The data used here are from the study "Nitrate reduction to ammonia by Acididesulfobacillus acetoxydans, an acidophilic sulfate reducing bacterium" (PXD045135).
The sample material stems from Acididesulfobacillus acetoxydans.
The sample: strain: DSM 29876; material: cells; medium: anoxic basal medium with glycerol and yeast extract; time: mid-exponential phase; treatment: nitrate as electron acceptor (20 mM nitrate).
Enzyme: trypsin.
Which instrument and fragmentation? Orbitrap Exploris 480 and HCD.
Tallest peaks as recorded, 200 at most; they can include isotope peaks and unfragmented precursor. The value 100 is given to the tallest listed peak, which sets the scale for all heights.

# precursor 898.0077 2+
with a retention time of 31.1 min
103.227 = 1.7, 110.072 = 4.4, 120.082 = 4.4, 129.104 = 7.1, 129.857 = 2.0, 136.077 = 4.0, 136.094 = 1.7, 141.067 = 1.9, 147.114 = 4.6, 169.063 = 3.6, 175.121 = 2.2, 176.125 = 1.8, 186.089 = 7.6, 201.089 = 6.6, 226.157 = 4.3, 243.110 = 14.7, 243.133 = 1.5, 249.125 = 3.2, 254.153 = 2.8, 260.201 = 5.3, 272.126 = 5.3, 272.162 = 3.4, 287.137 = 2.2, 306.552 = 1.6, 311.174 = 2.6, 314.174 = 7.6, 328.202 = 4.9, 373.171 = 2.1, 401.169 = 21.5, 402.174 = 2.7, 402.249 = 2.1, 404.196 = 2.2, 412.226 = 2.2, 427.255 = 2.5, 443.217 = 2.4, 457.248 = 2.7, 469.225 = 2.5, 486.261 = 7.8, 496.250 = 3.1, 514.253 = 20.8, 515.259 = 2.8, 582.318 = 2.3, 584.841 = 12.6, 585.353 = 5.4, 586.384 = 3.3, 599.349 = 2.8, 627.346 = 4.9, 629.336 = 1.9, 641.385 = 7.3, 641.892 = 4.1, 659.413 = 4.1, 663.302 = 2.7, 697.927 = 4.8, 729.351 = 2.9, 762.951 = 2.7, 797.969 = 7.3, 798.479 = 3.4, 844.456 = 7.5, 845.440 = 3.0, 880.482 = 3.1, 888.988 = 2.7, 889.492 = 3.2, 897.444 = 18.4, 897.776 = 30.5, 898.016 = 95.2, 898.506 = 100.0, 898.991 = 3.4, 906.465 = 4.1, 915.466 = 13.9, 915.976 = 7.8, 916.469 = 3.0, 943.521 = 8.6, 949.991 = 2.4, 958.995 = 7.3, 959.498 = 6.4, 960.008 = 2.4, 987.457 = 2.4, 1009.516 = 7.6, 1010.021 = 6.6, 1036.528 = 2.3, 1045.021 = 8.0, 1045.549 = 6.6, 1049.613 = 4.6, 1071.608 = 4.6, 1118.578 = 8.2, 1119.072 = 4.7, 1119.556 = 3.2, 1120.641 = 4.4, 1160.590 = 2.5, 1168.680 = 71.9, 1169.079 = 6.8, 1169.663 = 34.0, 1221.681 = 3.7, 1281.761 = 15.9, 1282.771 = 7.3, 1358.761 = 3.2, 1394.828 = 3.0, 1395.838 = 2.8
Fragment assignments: 175.121 [y1] | 201.089 [b2] | 226.157 [PK internal] | 272.126 [b3] | 314.174 [AEI internal] | 328.202 [y3-NH3] | 373.171 [a4] | 401.169 [b4] | 402.174 [b4 iso1] | 402.249 [y4] | 427.255 [AEIL internal] | 443.217 [EAEI internal] | 486.261 [a5] | 496.250 [b5-H2O] | 514.253 [b5] | 515.259 [b5 iso1] | 584.841 [y11²⁺] | 627.346 [b6] | 641.385 [y12²⁺] | 641.892 [y12²⁺ iso1] | 697.927 [y13²⁺] | 797.969 [y15²⁺] | 844.456 [y8] | 943.521 [y9] | 1071.608 [y10] | 1168.680 [y11] | 1281.761 [y12] | 1282.771 [y12 iso1] | 1394.828 [y13] | 1395.838 [y13 iso1]
Likeliest peptide: AEAEILPKVEELAGVAR (confident)
PTMs: none
Elemental formula: C79H135N21O26
Theoretical neutral mass: 1793.9887 Da
Matched intensity: 33%
Cleavages seen: 10 of 16
Protein match: Adenosylcobinamide kinase (DEACI_2454, A0A8S0Y384)
Location: 118-134
Organism: Acididesulfobacillus acetoxydans
Precursor neutral mass: 1794.001 Da
Stretches of unproven order: A1-E2, E10-A13, G14-A16
Further peaks fit a co-eluting peptide: GQGLTFATSPMGADHTAGYAVTANILK (3+), giving 147.114 [y1] | 186.089 [b2] | 243.110 [b3] | 260.201 [y2] | 659.413 [y6] | 1049.613 [y10] | 1120.641 [y11]